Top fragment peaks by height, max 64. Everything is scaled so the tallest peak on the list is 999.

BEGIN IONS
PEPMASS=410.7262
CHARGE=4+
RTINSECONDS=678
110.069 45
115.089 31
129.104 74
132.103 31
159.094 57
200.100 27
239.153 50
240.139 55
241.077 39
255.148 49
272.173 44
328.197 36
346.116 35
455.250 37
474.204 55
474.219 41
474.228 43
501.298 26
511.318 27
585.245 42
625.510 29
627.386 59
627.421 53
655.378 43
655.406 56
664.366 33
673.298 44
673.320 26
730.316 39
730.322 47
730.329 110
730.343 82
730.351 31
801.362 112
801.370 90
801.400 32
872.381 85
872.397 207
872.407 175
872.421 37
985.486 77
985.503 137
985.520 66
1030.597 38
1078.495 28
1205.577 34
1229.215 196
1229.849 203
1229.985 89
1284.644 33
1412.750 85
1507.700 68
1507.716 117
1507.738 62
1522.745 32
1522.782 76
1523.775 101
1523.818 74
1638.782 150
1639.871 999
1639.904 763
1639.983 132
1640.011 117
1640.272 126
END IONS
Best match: VQKWLLAAGAQKCHS (prob. 99%)
Modifications: none
Molecular formula: C73H118N22O19S
Precursor mass error: +5.6 ppm
Bond coverage: 9 of 14
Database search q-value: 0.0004
Source protein: Tripeptidyl-peptidase 1 (TPP1, O14773)
Measured neutral mass: 1638.876 Da
Marked peaks: 346.116 is y3; 474.219 is y4; 673.298 is y6; 730.329 is y7; 801.370 is y8; 872.407 is y9; 985.486 is y10; 1284.644 is y12; 1412.750 is y13; 328.197 is b5^2+; 585.245 is y5-NH3; 1522.782 is y14-H2O; 1523.775 is y14-NH3; 1639.871 is p; 110.069 is imm. H; 159.094 is imm. W

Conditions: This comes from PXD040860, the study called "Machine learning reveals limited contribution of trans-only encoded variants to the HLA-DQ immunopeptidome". The biological source of the sample is Homo sapiens. Conditions of this sample: run type: fraction series; strain: IHW09090; material: HLA-homozygous B lymphoblastoid cells; medium: RPMI with 15% fetal bovine serum and sodium pyruvate; extract: HLA-DQ-bound peptides (SPVL3 antibody affinity eluate); fraction: RP-HPLC fraction 20. The peptides went into the measurement without being digested by a protease. These spectra were measured on TripleTOF 5600.